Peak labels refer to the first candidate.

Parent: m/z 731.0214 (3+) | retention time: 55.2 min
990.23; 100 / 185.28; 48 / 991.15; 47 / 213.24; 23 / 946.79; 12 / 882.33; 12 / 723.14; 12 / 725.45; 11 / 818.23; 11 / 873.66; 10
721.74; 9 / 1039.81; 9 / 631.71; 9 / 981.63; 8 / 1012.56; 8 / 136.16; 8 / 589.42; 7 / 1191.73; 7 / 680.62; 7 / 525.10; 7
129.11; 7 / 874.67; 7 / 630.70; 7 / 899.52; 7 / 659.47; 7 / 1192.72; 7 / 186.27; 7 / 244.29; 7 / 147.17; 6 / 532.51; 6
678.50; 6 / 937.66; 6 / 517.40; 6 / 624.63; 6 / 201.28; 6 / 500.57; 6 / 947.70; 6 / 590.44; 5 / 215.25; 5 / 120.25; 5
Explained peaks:
147.17	y1
532.51	y6
589.42	y7
899.52	y9
1012.56	y10
680.62	y13^2
818.23	y15^2
946.79	y17^2
990.23	y18^2
1039.81	y19^2
213.24	b2
129.11	y1-H2O
937.66	y17-H2O^2
185.28	a2
631.71	y17^3 or y12^2
882.33	y16^2 or y9-NH3
725.45	p-H2O^3
120.25	immonium F
136.16	immonium Y
Plausible peptides: {"LVSEQDC[Carbamidomethyl]PHLLFYGPSGSGK": 0.99}
Elemental formula: C97H147N25O31S; Calculated monoisotopic mass: 2190.0416 Da; Mass error: +0.4 ppm; Backbone bonds with an ion: 10 of 19; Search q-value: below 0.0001; Order not shown by the fragments: E4-Q5, D6-C7, P8-L10, F12-Y13, P15-G19

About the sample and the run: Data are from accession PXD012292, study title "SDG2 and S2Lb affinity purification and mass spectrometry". Species of origin: Arabidopsis thaliana. The sample: material: seedlings; time: 10 days old. Cleaved with trypsin. MS used: Orbitrap Fusion. Fragment m/z values are accurate only to about 0.5.